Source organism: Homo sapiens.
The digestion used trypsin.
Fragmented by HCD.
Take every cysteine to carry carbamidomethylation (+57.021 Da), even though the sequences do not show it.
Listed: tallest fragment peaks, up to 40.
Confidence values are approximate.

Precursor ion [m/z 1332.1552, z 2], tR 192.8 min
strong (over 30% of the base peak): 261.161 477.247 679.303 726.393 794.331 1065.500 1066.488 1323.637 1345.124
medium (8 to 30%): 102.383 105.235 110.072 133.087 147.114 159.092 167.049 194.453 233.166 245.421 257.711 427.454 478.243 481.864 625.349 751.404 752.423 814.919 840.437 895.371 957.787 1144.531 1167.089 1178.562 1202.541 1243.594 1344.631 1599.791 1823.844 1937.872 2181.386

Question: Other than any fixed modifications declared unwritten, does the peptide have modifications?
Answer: No, there is none to report.

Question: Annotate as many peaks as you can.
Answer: y_1 = 147.114, y_4 = 477.247, y_6 = 679.303, y_7 = 794.331, y_8 = 895.371, y_10 = 1065.500, y_11 = 1178.562, y_16 = 1823.844, y_17 = 1937.872, b_2 = 261.161, b_5 = 625.349, b_6 = 726.393, b_7 = 840.437, a_2 = 233.166, precursor-17^2 = 1323.637, immonium H = 110.072, immonium W = 159.092

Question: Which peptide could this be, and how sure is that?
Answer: FIVQHTNPFNTWIGLTDSDGSWK (confident)

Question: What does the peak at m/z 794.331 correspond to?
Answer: The ion at m/z 794.331 is y_7, corresponding to the last 7 residues (DSDGSWK), charge 1+.

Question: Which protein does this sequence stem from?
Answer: Asialoglycoprotein receptor 2 (ASGR2, P07307), residues 223 to 245.

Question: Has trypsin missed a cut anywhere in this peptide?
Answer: None present.

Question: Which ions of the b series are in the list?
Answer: b2, b5, b6 and b7.